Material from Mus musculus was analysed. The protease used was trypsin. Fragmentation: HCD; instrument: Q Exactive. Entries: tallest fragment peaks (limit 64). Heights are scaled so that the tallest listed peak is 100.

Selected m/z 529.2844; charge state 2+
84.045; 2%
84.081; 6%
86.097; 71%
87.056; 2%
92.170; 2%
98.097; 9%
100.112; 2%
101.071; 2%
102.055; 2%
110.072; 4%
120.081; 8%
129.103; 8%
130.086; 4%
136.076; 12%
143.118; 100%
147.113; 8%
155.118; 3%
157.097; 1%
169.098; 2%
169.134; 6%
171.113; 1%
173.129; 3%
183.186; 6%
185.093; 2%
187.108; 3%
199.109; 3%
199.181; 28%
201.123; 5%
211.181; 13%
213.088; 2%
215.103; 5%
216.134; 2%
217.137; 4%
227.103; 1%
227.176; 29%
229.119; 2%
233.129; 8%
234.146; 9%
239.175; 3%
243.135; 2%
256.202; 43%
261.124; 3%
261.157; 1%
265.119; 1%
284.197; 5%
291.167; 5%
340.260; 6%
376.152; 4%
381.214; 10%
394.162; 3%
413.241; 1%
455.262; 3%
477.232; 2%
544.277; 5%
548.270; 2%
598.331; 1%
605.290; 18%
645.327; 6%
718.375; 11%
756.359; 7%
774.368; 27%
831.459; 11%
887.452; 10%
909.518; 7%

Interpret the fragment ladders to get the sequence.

Neutral precursor mass: 1056.554 Da, from m/z 529.2844 at charge 2+.

In the y series, reading runs from the C-terminus and begins at water plus a proton (19.018):
y1 147.113: +128.095 = K
y2 234.146: +87.033 = S
y3 381.214: +147.068 = F
y4 544.277: +163.063 = Y
y5 645.327: +101.050 = T
y6 774.368: +129.041 = E
y7 887.452: +113.084 = L/I
Interval from the last y ion to the full peptide (MH+): 170.11 = L/I with the terminal +57.02

The b ladder begins at 1.007 (a proton) and is read from the N-terminus:
b1 171.113: +170.106 = L/I with the terminal +57.02
b2 284.197: +113.084 = L/I
b3 413.241: +129.044 = E

The spectrum matches [Carbamidomethyl]-LIETYFSK, whose calculated mass is 1056.549 Da. The steps do not tell L from I, so the letters chosen there are not shown by the ladders.

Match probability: 0.90
Peak labels:
143.118 a1
86.097 imm L/I
256.202 a2
774.368 y6
136.076 imm Y
887.452 y7
381.214 y3
234.146 y2
129.103 y1-H2O
147.113 y1
120.081 imm F
756.359 y6-H2O
84.081 imm K-NH3
645.327 y5
284.197 b2
544.277 y4
376.152 internal ETY-H2O
130.086 y1-NH3
394.162 internal ETY
216.134 y2-H2O
102.055 imm E
243.135 internal IE
84.045 imm E-H2O
413.241 b3
265.119 internal TY
171.113 b1